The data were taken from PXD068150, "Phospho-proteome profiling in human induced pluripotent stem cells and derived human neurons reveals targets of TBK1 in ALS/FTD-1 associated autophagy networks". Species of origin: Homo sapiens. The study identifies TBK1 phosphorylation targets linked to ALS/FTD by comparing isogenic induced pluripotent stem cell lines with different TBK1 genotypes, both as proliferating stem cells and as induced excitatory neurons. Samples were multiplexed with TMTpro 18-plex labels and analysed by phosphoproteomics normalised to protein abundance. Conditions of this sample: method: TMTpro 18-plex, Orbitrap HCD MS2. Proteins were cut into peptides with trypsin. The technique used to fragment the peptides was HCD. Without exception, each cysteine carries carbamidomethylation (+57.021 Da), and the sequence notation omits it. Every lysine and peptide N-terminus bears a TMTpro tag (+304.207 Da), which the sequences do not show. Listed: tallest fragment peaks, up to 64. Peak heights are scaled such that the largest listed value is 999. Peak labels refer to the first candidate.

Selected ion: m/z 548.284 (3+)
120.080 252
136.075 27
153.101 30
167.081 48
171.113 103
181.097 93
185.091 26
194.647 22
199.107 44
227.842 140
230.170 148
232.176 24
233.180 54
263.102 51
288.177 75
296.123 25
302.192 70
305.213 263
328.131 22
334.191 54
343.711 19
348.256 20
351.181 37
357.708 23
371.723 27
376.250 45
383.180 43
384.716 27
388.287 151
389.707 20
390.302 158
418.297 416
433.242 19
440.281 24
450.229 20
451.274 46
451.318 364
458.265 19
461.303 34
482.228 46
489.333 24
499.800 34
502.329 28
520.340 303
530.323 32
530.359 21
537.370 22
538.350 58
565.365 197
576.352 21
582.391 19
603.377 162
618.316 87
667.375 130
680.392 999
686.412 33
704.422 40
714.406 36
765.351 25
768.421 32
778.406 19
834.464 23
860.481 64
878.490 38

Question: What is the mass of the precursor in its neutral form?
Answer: First m/z − 1.00728, then × 3: 1641.830 Da.

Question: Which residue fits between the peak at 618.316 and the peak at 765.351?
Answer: gap=147.035; residue=methionine (M) with oxidation; residue mass=147.035

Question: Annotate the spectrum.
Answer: 451.32 [y1], 618.32 [y2], 765.35 [y3], 383.18 [y3^2], 482.23 [y5^2], 418.30 [b1], 565.37 [b2], 680.39 [b3], 878.49 [b5], 520.34 [y2-H3PO4], 667.38 [y3-H3PO4], 334.19 [y3-H3PO4^2], 351.18 [y3-CH4SO^2], 768.42 [y4-H3PO4], 384.72 [y4-H3PO4^2], 433.24 [y5-H3PO4^2], 450.23 [y5-CH4SO^2], 860.48 [b5-H2O], 390.30 [a1], 537.37 [a2], 171.11 [internal-PT-CO], 181.10 [internal-PT-H2O], 199.11 [internal-PT], 263.10 [internal-FD], 120.08 [imm. F], 305.21 [cleaved tag]

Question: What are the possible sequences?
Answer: IFDPTM[Oxidation]S[Phospho]K [almost certain, 99%]

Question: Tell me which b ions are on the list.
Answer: b1, b2, b3 and b5.